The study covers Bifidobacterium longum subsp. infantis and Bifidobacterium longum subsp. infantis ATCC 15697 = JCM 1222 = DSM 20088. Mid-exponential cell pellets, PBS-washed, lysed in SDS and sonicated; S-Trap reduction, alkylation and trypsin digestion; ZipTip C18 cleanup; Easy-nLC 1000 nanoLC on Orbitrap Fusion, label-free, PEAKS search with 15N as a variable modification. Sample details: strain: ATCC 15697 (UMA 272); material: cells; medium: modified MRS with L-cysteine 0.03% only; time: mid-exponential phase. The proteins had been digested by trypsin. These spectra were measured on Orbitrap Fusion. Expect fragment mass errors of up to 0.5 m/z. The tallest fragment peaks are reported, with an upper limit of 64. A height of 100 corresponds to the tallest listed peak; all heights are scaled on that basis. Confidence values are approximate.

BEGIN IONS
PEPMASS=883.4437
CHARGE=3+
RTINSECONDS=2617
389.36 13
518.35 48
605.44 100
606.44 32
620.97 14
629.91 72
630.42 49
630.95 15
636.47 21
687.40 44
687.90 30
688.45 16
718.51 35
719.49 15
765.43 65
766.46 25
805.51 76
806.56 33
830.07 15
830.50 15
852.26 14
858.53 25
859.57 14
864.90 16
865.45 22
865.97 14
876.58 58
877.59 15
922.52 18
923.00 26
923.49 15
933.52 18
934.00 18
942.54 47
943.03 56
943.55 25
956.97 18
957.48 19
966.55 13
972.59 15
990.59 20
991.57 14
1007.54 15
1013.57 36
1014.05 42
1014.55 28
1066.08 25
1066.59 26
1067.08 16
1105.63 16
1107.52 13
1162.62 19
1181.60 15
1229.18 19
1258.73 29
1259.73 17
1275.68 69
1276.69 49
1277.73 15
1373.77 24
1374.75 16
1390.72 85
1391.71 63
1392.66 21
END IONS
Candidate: FLFLDEPQN[+0.9840]GLDPDGIASLSETLR
Confidence in the match: very likely, 95%
Modified residues: deamidation on N9 | Chemical formula: C118H182N28O41 | Intensity explained: 70% | Bond coverage: 13 of 23 | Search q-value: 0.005 | Measured neutral mass: 2647.309 Da
Interpreted peaks:
mz,ion
389.36,y3
518.35,y4
605.44,y5
718.51,y6
805.51,y7
876.58,y8
1258.73,y12
629.91,y12 2+
1373.77,y13
687.40,y13 2+
830.07,y16 2+
942.54,y18 2+
636.47,b5
765.43,b6
990.59,b8
1105.63,b9
1162.62,b10
1275.68,b11
1390.72,b12
922.52,b17 2+
1066.08,b20 2+
858.53,y8-H2O
620.97,y12-H2O 2+
933.52,y18-H2O 2+
956.97,b18-H2O 2+
1013.57,b19-H2O 2+
972.59,b8-H2O or y9-NH3
606.44,y5 M+1
719.49,y6 M+1
766.46,b6 M+1
806.56,y7 M+1
859.57,y8-H2O M+1
877.59,y8 M+1
991.57,b8 M+1
1259.73,y12 M+1
1276.69,b11 M+1
1374.75,y13 M+1
1391.71,b12 M+1